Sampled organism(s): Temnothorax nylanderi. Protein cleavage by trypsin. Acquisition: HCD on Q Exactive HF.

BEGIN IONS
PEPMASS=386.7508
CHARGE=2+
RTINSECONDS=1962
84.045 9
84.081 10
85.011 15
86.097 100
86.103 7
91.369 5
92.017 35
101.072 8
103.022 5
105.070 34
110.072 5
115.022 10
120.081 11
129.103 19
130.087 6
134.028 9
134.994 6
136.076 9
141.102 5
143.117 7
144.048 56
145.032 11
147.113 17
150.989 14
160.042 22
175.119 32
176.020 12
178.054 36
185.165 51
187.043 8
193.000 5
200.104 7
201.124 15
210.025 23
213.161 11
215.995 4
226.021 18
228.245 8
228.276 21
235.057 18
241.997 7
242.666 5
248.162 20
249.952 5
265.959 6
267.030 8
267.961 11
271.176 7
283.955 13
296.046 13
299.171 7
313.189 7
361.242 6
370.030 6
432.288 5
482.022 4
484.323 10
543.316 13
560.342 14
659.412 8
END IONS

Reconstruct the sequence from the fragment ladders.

The precursor is at m/z 386.7508, its charge is 2+, and its neutral mass is 771.487 Da.

The y series is read from the C-terminus and starts from water plus a proton (19.018):
y1 147.113: +128.095 = K
y2 248.162: +101.049 = T
y3 361.242: +113.080 = L/I
y4 432.288: +71.046 = A
y5 560.342: +128.054 = Q
y6 659.412: +99.070 = V
Subtract the last y ion from the whole peptide (MH+): 113.08 = L/I

The peptide matched here is LVQAITK; its mass is calculated as 771.485 Da. The ladders do not distinguish L from I.

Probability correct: 0.99
Fragment assignments:
  147.113 y(1)
  248.162 y(2)
  361.242 y(3)
  432.288 y(4)
  560.342 y(5)
  659.412 y(6)
  213.161 b(2)
  129.103 y(1)-H2O
  130.087 y(1)-NH3
  543.316 y(5)-NH3
  185.165 a(2)
  299.171 VQA internal
  313.189 QAI internal
  84.045 imm. Q-NH3
  84.081 imm. K-NH3
  86.097 imm. L/I
  101.072 imm. Q